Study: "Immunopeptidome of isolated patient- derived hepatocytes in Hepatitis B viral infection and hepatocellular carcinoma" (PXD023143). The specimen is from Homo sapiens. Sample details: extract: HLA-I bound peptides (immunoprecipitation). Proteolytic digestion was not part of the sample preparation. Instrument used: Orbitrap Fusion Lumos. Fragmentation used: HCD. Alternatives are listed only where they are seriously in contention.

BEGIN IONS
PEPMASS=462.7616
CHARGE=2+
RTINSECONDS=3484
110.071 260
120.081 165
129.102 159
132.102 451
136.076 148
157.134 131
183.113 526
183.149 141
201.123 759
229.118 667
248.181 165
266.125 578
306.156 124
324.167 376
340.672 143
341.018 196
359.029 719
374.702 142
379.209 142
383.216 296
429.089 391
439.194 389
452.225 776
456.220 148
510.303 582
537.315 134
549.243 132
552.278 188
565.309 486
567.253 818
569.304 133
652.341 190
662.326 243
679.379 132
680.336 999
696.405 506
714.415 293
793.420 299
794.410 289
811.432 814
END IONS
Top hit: LDSVHQLL
ID confidence: strong
Formula: C41H69N11O13 | Monoisotopic mass: 923.5076 Da | Explained intensity: 63% | Protein's organism: Homo sapiens | Neutral mass: 923.509 Da | Residues the ladder does not order: S3-V4
Fragment ions:
680.34 → b6
811.43 → y7
452.23 → internal SVHQ
201.12 → a2
229.12 → b2
510.30 → y4
266.13 → internal HQ
696.41 → y6
132.10 → y1
439.19 → internal DSVH
324.17 → internal SVH
793.42 → b7
794.41 → y7-NH3
110.07 → imm(H)
662.33 → b6-H2O
652.34 → a6
552.28 → b5
340.67 → b6²⁺
379.21 → internal HQL
679.38 → y6-NH3
306.16 → internal SVH-H2O